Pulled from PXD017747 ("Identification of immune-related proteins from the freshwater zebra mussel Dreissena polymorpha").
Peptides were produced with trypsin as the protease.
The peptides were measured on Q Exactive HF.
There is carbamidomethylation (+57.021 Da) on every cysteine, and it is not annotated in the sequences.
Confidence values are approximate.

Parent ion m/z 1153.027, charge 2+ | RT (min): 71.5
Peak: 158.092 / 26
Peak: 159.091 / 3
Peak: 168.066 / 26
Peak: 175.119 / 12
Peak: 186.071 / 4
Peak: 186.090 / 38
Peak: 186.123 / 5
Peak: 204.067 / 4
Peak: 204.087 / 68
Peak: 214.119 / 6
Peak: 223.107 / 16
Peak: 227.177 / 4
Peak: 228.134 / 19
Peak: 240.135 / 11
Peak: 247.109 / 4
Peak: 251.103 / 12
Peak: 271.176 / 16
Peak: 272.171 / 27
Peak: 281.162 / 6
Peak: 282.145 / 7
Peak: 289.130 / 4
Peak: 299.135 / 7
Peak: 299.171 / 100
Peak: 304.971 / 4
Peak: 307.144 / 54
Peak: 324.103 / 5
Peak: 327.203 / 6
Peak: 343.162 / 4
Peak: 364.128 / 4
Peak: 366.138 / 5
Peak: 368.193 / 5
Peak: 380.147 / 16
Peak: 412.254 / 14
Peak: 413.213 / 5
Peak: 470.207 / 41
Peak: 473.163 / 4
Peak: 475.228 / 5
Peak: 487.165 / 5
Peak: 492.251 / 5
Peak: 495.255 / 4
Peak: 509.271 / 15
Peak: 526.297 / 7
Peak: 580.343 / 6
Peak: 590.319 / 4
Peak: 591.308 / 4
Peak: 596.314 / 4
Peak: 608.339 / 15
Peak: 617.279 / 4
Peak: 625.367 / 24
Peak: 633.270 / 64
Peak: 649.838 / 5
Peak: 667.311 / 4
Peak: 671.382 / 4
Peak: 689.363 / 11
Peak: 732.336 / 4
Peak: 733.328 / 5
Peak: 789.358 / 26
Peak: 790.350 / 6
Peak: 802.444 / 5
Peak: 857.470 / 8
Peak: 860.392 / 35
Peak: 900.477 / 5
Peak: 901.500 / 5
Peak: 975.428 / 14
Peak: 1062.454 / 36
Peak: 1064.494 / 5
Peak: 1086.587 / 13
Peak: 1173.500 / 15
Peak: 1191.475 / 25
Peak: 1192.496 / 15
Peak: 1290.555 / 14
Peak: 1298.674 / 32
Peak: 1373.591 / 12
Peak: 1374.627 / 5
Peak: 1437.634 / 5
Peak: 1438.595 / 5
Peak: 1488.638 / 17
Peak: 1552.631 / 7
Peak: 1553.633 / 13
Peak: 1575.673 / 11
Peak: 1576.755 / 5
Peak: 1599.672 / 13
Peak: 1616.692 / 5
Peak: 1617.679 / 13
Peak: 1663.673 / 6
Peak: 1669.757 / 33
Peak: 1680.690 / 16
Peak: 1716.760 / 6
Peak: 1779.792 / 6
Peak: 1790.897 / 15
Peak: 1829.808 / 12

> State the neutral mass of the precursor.
2304.039 Da, where the mass equals 2 times (m/z − 1.00728).

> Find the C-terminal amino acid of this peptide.
K (lysine).

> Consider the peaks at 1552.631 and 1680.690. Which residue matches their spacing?
They sit 128.059 apart, and that matches glutamine (Q) (residue mass 128.059).

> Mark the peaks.
y2 307.144 | y3 470.207 | y4 633.270 | y5 732.336 | y6 789.358 | y7 860.392 | y8 975.428 | y9 1062.454 | y11 1290.555 | y13 1552.631 | y14 1680.690 | b2 186.090 | b3 299.171 | b4 412.254 | b5 526.297 | b6 625.367 | y10-H2O 1173.500 | y13-CH4SO 1488.638 | y14-CH4SO 1616.692 | y14-NH3 1663.673 | y16-CH4SO 1829.808 | b3-H2O 281.162 | b3-NH3 282.145 | b5-NH3 509.271 | b6-NH3 608.339 | a2 158.092 | a3 271.176 | internal NV-CO 186.123 | internal NV 214.119 | internal IL 227.177 | internal LN 228.134 | internal M[Oxidation]V 247.109 | internal YC 324.103 | internal LNV 327.203 | internal VQD 343.162 | internal YYC 487.165 | y13+i 1553.633

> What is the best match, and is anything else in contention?
NAILNVQDM[Oxidation]VESDAGVYYCK (very strong)

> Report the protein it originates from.
Ig-like domain-containing protein (DPMN_123810, A0A9D4GV61), residues 100 to 119.